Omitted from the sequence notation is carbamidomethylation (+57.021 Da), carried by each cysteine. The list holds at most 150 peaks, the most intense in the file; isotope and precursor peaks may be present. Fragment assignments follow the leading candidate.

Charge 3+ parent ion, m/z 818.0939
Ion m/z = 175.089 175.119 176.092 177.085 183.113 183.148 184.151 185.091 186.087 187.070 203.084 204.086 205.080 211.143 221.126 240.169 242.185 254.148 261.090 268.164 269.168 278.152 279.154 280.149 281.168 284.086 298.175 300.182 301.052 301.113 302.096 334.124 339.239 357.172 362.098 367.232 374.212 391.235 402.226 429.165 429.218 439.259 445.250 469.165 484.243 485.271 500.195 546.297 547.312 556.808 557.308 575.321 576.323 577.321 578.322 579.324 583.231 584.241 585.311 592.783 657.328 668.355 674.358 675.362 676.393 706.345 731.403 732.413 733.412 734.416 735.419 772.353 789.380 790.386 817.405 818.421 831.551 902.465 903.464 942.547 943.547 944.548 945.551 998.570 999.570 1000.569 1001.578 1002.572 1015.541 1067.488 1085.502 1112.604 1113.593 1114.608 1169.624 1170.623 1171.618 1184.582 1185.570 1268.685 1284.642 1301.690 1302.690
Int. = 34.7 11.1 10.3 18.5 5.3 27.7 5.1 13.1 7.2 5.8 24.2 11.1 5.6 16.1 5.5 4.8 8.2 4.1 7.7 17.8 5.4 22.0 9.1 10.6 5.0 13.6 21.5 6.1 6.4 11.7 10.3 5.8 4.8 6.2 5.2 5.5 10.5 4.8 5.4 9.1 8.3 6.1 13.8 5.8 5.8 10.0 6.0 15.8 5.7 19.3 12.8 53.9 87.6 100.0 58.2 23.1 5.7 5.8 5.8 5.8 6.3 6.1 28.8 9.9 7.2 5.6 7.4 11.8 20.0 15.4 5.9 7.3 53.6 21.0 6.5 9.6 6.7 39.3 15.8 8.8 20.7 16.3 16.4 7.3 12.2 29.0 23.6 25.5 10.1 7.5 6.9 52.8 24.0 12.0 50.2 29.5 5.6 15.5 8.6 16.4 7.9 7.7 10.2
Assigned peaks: 175.119 y1 +R; 374.212 y3 +AQ; 445.250 y4 +A; 546.297 y5 +T; 674.358 y6 +Q; 789.380 y7 +D; 902.465 y8 +I; 1015.541 y9 +L; 1112.604 y10 +P; 556.808 y10++; 1169.624 y11 +G; 585.311 y11++; 1268.685 y12 +V; 242.185 b2 +LK; 485.271 b5 +AGD; 1085.502 b11; 1184.582 b12 +V; 592.783 b12++; 657.328 y6-NH3; 772.353 y7-NH3; 1067.488 b11-H2O; 254.148 internal-VGP; 268.164 internal-GPL; 302.096 internal-DDA; 367.232 internal-VGPL; 500.195 internal-PTDDA; 668.355 internal-PLIDQT; 269.168 internal-GPL M+1; 557.308 y10++ M+1; 675.362 y6 M+1; 790.386 y7 M+1; 903.464 y8 M+1; 1170.623 y11 M+1; 1171.618 y11 M+2
Peptide matches: {"LKAGDPTDDATVVGPLIDQTAAQR": "almost certain"}
Mods: none; Calculated mass: 2451.2605 Da; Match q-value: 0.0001; From protein: NAD-dependent aldehyde dehydrogenase (NITMOv2_4299, A0A0K2GIB6); Position in protein: 309-332; Protein's organism: Nitrospira moscoviensis; Order taken from the database: L1-K2, A3-D5, P6-T11, A22-Q23

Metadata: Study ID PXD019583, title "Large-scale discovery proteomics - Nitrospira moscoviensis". Material from Nitrospira moscoviensis was analysed. Conditions of this sample: run type: fraction series; strain: M-1; genome: NZ_CP011801.1; material: cells; medium: NOB mineral salts medium with nitrite; setting: membrane bioreactor, steady state; extract: soluble protein fraction, high pH reversed-phase fractionated; fraction: high pH fraction 4. The protease used was trypsin. The data come from Q Exactive.